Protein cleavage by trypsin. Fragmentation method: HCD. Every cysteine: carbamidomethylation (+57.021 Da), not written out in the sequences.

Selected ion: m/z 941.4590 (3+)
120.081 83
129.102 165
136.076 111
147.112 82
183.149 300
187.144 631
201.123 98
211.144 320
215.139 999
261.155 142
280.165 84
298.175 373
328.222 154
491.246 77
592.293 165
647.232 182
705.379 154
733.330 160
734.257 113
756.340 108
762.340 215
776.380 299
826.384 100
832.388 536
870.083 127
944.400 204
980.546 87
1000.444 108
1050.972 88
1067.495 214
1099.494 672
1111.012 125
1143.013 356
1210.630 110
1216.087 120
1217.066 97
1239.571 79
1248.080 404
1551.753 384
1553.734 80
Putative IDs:
* TLLPLSPTGM(+15.99)EDPEDETFKLTTEGGK (0.99)
Modifications: oxidation on M10 | Molecular formula: C122H196N28O46S | Calculated mass: 2821.3579 Da | Precursor mass error: -1.0 ppm | Bonds covered: 14 of 25 | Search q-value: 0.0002 | Neutral mass: 2821.355 Da | Residues the ladder does not order: T1-L2, P4-L5, G9-D12, P13-D15, E16-T17, F18-K19, T22-E23
Fragment ions: b2 (215.139), y20^2 (1099.494), a2 (187.144), y23^3 (832.388), y23^2 (1248.080), y14 (1551.753), internal PLS (298.175), y21^2 (1143.013), internal LP (211.144), internal LP-28 (183.149), y14^2 (776.380), y20-64^2 (1067.495), internal PTGM(+15.99)ED (647.232), y1-18 (129.102), y6 (592.293), b3 (328.222), y7 (705.379), y3 (261.155), y24^3 (870.083), y21-64^2 (1111.012), y23-64^2 (1216.087), y11 (1210.630), y18^2 (1000.444), internal LS (201.123), y19^2 (1050.972), y9 (980.546), internal PLS-18 (280.165), imm F (120.081), y1 (147.112), y23-17^2 (1239.571), y5 (491.246)